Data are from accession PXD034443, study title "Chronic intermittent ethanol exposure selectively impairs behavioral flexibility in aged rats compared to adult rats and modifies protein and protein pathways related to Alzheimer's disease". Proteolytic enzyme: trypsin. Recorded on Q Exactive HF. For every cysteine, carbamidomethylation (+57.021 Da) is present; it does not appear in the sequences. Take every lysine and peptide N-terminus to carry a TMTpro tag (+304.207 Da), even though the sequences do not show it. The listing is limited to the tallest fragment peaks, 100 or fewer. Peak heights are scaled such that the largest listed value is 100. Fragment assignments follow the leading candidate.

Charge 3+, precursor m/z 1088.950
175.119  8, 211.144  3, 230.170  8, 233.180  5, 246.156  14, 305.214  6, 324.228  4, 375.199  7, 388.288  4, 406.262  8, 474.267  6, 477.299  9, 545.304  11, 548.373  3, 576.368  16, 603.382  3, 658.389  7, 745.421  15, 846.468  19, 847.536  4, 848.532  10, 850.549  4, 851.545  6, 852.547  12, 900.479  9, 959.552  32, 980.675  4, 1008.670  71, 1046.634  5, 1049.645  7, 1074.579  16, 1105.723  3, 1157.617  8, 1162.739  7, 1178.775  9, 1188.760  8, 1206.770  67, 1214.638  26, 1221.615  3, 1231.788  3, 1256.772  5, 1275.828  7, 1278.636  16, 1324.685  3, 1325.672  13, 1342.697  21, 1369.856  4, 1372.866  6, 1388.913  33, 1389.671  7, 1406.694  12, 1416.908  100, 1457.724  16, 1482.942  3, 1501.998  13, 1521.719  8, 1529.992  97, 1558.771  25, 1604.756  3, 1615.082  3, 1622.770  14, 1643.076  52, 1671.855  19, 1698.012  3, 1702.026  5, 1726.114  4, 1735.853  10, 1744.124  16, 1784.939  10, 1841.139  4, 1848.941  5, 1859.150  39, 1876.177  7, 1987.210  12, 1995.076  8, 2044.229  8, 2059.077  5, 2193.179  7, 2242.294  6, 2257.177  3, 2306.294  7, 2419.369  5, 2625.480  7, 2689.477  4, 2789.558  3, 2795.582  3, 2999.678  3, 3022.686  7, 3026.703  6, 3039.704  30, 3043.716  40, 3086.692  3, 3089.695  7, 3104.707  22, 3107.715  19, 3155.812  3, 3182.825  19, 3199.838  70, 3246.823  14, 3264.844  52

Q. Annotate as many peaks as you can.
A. 175.119 y1 +R | 246.156 y2 +A | 375.199 y3 +E | 474.267 y4 +V | 545.304 y5 +A | 658.389 y6 +L | 745.421 y7 +S | 846.468 y8 +T | 959.552 y9 +L | 1074.579 y10 +D | 1221.615 y11 +M(+15.99) | 1278.636 y12 +G | 1406.694 y13 +Q | 1521.719 y14 +D | 1622.770 y15 +T | 1735.853 y16 +L | 1848.941 y17 +I | 2059.077 y19 +PI | 2257.177 y21 +PT | 2689.477 y22 +K | 406.262 b1 +T | 477.299 b2 +A | 576.368 b3 +V | 1008.670 b4 +K | 1105.723 b5 +P | 1206.770 b6 +T | 1416.908 b8 +PI | 1529.992 b9 +I | 1643.076 b10 +L | 1744.124 b11 +T | 1859.150 b12 +D | 1987.210 b13 +Q | 2044.229 b14 +G | 2306.294 b16 +M(+15.99)D | 2419.369 b17 +L | 1157.617 y11-CH4SO | 1214.638 y12-CH4SO | 1342.697 y13-CH4SO | 1389.671 y13-NH3 | 1457.724 y14-CH4SO | 1558.771 y15-CH4SO | 1604.756 y15-H2O | 1671.855 y16-CH4SO | 1784.939 y17-CH4SO | 1995.076 y19-CH4SO | 2193.179 y21-CH4SO | 2625.480 y22-CH4SO | 2795.582 y24-CH4SO | 1188.760 b6-H2O | 1726.114 b11-H2O | 1841.139 b12-H2O | 2242.294 b16-CH4SO | 548.373 a3 | 980.675 a4 | 1178.775 a6 | 1388.913 a8 | 1501.998 a9 | 1615.082 a10 | 3264.844 p | 211.144 internal-PI | 324.228 internal-PII | 305.214 tag ion

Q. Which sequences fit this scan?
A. TAVKPTPIILTDQGM(+15.99)DLTSLAVEAR
Est. probability: 99%